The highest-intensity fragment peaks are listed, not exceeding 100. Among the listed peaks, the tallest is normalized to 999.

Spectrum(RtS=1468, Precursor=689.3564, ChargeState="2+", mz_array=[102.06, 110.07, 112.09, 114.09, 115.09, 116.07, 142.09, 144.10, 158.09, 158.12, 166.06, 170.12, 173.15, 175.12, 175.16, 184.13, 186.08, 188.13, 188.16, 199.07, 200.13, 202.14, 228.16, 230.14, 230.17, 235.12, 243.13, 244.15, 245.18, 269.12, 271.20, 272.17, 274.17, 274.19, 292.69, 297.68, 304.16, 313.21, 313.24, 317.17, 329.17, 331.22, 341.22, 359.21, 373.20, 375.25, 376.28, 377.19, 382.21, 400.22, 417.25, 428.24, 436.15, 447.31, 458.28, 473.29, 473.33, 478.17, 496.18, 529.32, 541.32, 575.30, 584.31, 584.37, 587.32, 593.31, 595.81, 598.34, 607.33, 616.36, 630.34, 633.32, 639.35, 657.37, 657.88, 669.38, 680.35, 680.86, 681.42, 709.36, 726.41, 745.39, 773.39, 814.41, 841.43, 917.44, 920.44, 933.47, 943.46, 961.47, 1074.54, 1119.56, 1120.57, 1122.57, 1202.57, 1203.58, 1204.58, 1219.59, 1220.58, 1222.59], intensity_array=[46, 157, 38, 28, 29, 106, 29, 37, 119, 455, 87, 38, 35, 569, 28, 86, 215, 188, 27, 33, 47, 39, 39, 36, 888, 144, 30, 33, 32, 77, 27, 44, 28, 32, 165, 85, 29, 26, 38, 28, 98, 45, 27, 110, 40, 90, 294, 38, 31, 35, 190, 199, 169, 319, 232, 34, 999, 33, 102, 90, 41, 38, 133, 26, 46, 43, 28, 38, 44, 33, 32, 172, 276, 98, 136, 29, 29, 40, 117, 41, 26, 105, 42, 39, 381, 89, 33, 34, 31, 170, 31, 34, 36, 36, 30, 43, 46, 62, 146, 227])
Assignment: [+229.1629]-K[+100.0160]ASESELER
Estimated confidence: 0.90
Modifications: a TMT 6/10/11-plex tag on the N-terminus and succinylation on K1
Formula: C54[13C]4H97N14[15N]O23
Calculated monoisotopic mass: 1376.6986 Da
Precursor mass error: -0.3 ppm
Intensity explained: 30%
Bond coverage: 7 of 8
Protein match: Plectin (Plec, Q9QXS1)
Organism: Mus musculus
Order taken from the database: S5-E6
Ions assigned: 175.12 [y1], 304.16 [y2], 417.25 [y3], 633.32 [y5], 920.44 [y8], 458.28 [b1], 529.32 [b2], 616.36 [b3], 745.39 [b4], 373.20 [b4 2+], 961.47 [b6], 1074.54 [b7], 1203.58 [b8], 158.09 [y1-NH3], 400.22 [y3-NH3], 598.34 [b3-H2O], 814.41 [b5-H2O], 943.46 [b6-H2O], 933.47 [a6], 680.35 [precursor-H2O 2+], 102.06 [immonium E], 112.09 [immonium R-NH3], 230.17 [tag ion], 680.86 [precursor-H2O 2+ iso1], 1204.58 [b8 iso1]

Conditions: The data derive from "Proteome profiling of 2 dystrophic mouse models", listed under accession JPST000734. Sample species: Mus musculus. Experimental condition: strain: C57BL/6 background; material: tibialis anterior muscle; health: mixed: healthy and Duchenne muscular dystrophy models; multiplexed genotypes: wild type, mdx, mdx52 (3 mice each); fraction: IEF fraction 24. Enzymatic digestion was performed using trypsin. Data were collected with HCD fragmentation on Q Exactive.